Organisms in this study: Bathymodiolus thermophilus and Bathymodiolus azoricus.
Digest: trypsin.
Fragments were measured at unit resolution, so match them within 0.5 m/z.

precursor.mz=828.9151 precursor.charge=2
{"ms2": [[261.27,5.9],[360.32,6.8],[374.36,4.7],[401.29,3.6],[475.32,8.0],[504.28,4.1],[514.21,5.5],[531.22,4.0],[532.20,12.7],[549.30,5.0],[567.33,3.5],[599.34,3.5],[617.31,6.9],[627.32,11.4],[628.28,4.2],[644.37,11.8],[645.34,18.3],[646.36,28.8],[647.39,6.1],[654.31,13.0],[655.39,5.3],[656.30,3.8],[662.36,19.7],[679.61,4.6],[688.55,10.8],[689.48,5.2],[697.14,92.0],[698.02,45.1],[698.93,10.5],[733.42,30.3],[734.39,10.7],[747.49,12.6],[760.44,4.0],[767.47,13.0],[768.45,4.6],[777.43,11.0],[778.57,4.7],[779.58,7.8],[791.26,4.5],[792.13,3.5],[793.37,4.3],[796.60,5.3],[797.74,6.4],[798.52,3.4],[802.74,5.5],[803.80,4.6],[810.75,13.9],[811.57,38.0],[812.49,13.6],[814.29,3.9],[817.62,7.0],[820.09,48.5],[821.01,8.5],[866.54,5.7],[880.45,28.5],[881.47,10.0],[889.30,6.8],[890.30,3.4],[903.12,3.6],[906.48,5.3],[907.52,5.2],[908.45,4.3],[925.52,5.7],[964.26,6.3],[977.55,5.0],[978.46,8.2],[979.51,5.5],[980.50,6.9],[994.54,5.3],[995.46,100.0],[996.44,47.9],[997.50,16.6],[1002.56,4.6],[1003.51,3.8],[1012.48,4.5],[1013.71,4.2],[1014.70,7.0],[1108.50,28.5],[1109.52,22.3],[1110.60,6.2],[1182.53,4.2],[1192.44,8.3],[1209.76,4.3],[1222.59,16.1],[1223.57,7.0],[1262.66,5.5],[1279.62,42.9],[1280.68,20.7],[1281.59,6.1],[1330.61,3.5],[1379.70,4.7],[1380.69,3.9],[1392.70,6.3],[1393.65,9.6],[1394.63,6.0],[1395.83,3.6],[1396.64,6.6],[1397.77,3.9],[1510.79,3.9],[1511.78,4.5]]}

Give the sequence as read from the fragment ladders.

The precursor appears at m/z 828.9151 with charge 2+; its neutral mass is 1655.816 Da.

y fragments, read from the C-terminus, starting with one water and one proton (19.018):
y2 261.27: +242.25 = a gap that fits E + L/I, or K/Q + N (order open)
y3 374.36: +113.09 = L/I
y4 475.32: +100.96 = T
y6 646.36: +171.04 = a gap that fits G + N (order open)
y7 733.42: +87.06 = S
y8 880.45: +147.03 = F
y9 995.46: +115.01 = D
y10 1108.50: +113.04 = L/I
y11 1222.59: +114.09 = N
y12 1279.62: +57.03 = G
y13 1392.70: +113.08 = L/I
Subtract the last y ion from the whole peptide (MH+): 264.12 = a gap that fits T + Y (order open)

b ladder from the N-terminus, baseline proton = 1.007:
b 549.30: +548.29 = a gap (residues unknown)
b 662.36: +113.06 = L/I
b 777.43: +115.07 = D
b 1182.53: +405.10 = a gap (residues unknown)
b 1396.64: +214.11 = a gap that fits D + V, or L/I + T (order open)
b 1510.79: +114.15 = N
From the final b ion to the full peptide (MH+, water subtracted): 128.02 = K/Q

Result: <264.12>LGNLDFS<171.04>TLN(K/Q), incomplete where a mass is shown. Mass does not tell L from I, so L stands for either.

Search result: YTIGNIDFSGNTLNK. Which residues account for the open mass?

Gap 264.12 -> YT (264.111)
Gap 171.04 -> GN (171.064)
Peptide mass: 1655.816 Da (calculated).

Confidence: 0.99
Explained peaks: y2 = 261.27; b3-18 = 360.32; y3 = 374.36; y4 = 475.32; b5-18 = 531.22; b5-17 = 532.20; b5 = 549.30; b6-18 = 644.37; b6-17 = 645.34; y6 = 646.36; y6 M+1 = 647.39; b6 = 662.36; y13^2 = 697.14; y7 = 733.42; y7 M+1 = 734.39; y14^2 = 747.49; b7-17 = 760.44; b7 = 777.43; b7 M+1 = 778.57; prec-18^2 = 820.09; y8 = 880.45; y8 M+1 = 881.47; b8-18 = 906.48; y9-18 = 977.55; y9-17 = 978.46; y9-17 M+1 = 979.51; b9-17 = 994.54; y9 = 995.46; y9 M+1 = 996.44; y10 = 1108.50; y10 M+1 = 1109.52; b11 = 1182.53; y11 = 1222.59; y11 M+1 = 1223.57; y12-17 = 1262.66; y12 = 1279.62; y12 M+1 = 1280.68; b13-17 = 1379.70; b13-17 M+1 = 1380.69; y13 = 1392.70; b13 = 1396.64; b13 M+1 = 1397.77; b14 = 1510.79; b14 M+1 = 1511.78